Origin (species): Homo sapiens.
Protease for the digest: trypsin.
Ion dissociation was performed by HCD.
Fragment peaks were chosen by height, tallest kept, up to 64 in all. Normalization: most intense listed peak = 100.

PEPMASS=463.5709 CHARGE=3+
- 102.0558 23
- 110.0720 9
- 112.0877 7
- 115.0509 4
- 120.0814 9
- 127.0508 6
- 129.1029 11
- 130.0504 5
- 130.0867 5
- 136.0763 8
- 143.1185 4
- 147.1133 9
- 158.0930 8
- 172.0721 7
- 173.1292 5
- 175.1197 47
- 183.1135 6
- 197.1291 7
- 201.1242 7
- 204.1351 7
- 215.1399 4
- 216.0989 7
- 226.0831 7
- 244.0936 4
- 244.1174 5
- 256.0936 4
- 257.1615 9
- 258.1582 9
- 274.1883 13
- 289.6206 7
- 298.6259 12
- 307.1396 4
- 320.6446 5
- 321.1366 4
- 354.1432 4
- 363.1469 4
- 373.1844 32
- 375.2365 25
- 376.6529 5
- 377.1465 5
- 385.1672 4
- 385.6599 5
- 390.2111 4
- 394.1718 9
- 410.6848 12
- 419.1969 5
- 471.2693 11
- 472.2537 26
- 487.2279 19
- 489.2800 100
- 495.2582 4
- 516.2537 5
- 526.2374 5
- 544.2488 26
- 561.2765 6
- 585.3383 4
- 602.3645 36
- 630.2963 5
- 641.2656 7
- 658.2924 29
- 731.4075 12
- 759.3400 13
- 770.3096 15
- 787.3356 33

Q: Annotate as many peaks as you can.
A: y1 +R at 175.1197 | y2 +V at 274.1883 | y3 +T at 375.2365 | y4 +N at 489.2800 | y5 +L at 602.3645 | y6 +E at 731.4075 | b2 +RT at 258.1582 | b3 +D at 373.1844 | b4 +N at 487.2279 | b4^2+ at 244.1174 | b5 +G at 544.2488 | b6 +N at 658.2924 | b7 +E at 787.3356 | b7^2+ at 394.1718 | y1-17 at 158.0930 | y2-17 at 257.1615 | y4-18 at 471.2693 | y4-17 at 472.2537 | y5-17 at 585.3383 | b5-18 at 526.2374 | b6-17 at 641.2656 | b6-18^2+ at 320.6446 | b6-17^2+ at 321.1366 | b7-17 at 770.3096 | b7-18^2+ at 385.1672 | b7-17^2+ at 385.6599 | a5 at 516.2537 | a6 at 630.2963 | a7 at 759.3400 | int NG at 172.0721 | int TV-28 at 173.1292 | int TV-18 at 183.1135 | int TV at 201.1242 | int NT at 216.0989 | int NE-18 at 226.0831 | int NE at 244.0936 | Imm-E at 102.0558 | Imm-R-17 at 112.0877

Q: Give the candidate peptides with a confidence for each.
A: RTDNGNELNTVR, 0.99

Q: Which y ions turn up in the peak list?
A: y1, y2, y3, y4, y5 and y6.